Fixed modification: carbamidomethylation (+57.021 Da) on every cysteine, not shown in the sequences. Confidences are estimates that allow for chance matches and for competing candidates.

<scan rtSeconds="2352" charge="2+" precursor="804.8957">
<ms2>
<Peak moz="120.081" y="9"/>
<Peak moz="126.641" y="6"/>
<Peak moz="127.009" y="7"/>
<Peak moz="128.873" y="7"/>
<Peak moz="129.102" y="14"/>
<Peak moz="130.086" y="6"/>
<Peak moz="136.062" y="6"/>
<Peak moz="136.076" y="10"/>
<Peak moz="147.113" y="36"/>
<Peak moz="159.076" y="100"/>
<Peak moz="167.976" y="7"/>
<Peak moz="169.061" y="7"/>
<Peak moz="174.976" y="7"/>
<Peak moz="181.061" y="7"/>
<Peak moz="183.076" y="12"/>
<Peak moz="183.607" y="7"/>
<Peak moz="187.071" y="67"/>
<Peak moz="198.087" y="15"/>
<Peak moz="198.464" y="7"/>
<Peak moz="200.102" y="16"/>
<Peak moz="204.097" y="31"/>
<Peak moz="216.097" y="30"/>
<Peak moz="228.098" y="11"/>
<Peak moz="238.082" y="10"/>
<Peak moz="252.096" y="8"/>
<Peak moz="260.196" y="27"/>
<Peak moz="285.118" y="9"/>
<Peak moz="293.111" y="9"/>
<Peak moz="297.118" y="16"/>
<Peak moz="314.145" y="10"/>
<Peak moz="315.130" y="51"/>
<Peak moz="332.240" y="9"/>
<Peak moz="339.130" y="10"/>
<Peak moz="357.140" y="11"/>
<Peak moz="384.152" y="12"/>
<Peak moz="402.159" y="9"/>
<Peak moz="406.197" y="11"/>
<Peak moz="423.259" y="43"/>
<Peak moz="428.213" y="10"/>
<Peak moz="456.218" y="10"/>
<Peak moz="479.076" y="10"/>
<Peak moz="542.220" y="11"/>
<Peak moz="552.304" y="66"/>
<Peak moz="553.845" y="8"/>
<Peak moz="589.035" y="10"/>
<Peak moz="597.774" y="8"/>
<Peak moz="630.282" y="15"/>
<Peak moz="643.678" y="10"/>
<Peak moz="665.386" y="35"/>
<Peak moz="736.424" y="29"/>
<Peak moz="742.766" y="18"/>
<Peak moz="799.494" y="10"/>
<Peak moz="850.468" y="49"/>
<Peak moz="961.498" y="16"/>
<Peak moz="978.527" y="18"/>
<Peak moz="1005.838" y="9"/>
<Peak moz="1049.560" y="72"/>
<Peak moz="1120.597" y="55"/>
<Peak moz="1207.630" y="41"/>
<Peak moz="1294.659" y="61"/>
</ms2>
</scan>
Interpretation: DAQSSAAQNALEYLK
Match confidence: confident
Elemental formula: C68H109N19O26
Observed mass: 1607.777 Da
Stretches of unproven order: D1-A2
Fragment annotation: y1 147.113; y2 260.196; y3 423.259; y4 552.304; y5 665.386; y6 736.424; y7 850.468; y8 978.527; y9 1049.560; y10 1120.597; y11 1207.630; y12 1294.659; b2 187.071; b3 315.130; b4 402.159; y1-H2O 129.102; y1-NH3 130.086; y8-NH3 961.498; b2-H2O 169.061; b3-H2O 297.118; b4-H2O 384.152; b6-H2O 542.220; a2 159.076; internal-QS-H2O 198.087; internal-AQ 200.102; internal-QS 216.097; internal-EY 293.111; internal-AQN 314.145; internal-LEY 406.197; internal-NALE 428.213; Imm-Y 136.076

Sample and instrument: The protein sample was treated with trypsin for digestion. Instrument | Orbitrap Fusion.